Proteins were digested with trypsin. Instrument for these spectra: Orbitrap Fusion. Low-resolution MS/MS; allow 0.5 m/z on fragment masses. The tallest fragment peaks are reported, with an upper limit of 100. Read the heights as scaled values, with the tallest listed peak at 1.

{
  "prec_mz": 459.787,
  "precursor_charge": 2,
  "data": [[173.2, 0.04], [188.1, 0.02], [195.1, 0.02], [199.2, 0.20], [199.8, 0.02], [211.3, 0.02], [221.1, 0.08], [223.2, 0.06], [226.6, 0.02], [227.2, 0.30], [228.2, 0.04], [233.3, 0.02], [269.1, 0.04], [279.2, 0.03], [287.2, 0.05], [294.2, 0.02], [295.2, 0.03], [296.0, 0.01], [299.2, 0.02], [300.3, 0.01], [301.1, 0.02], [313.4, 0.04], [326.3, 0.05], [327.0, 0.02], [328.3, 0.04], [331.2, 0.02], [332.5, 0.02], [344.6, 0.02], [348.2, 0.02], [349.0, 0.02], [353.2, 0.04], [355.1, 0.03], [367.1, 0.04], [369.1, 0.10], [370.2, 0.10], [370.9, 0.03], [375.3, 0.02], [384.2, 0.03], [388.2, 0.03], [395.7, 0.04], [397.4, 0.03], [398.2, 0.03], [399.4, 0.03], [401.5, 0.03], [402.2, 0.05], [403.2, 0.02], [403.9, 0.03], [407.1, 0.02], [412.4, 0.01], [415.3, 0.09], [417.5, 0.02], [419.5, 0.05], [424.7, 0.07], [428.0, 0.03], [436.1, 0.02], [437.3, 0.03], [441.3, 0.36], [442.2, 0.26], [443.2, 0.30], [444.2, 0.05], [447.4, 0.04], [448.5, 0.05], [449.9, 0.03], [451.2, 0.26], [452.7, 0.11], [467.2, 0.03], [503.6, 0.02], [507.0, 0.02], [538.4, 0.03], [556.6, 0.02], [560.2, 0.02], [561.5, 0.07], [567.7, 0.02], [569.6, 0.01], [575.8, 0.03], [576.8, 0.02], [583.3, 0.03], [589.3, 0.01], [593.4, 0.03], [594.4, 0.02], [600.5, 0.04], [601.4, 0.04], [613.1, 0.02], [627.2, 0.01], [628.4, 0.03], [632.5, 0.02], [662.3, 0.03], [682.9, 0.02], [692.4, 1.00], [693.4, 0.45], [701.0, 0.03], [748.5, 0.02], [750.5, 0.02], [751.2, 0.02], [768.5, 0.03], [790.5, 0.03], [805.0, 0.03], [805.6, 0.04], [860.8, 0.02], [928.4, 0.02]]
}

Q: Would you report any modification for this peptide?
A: No, none.

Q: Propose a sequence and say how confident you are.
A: LIVDFLAK (0.90)

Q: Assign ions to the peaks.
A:
- a2+, 199.2
- b2+, 227.2
- b3+, 326.3
- b4+, 441.3
- y5+, 593.4
- y6+, 692.4
- y6+ M+1, 693.4
- y7+, 805.6

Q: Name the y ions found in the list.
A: y5, y6 and y7.

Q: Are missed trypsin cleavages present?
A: It has none.

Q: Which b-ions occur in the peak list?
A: b2, b3 and b4.